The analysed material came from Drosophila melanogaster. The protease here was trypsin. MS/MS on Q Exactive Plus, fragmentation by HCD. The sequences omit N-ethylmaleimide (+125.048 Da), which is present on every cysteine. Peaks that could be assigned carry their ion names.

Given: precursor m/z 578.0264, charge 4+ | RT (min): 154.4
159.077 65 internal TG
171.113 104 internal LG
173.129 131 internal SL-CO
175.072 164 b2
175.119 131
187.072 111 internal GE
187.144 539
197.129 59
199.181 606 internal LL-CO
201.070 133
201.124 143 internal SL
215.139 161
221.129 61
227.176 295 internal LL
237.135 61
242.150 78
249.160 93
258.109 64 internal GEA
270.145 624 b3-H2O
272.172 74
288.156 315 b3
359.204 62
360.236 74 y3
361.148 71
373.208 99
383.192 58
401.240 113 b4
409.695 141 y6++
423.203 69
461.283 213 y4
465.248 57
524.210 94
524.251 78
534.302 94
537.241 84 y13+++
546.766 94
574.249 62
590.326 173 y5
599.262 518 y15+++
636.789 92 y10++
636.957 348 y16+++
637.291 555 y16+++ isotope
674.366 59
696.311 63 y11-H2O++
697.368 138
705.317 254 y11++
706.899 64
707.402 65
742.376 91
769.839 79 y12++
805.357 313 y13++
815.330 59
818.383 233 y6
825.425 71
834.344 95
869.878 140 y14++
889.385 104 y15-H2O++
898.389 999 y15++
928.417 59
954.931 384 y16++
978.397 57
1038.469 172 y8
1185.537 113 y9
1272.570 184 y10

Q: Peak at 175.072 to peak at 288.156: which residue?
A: Spacing 113.084 -> leucine or isoleucine (L/I), residue mass 113.084.

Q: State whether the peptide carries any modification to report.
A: No, there is none to report.

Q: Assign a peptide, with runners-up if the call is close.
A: {"SSLLLGEAEHSFGYCETGRK": "firm"}

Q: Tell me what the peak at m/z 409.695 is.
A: The ion observed at m/z 409.695 is y6++. It represents the last 6 residues (CETGRK), charge 2+.

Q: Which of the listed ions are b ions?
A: b2, b3 and b4.

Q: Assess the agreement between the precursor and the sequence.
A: The theoretical m/z is 578.0271, which gives an error of -1.3 ppm.

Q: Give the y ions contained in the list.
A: y3, y4, y5, y6, y8, y9, y10, y11, y12, y13, y14, y15 and y16.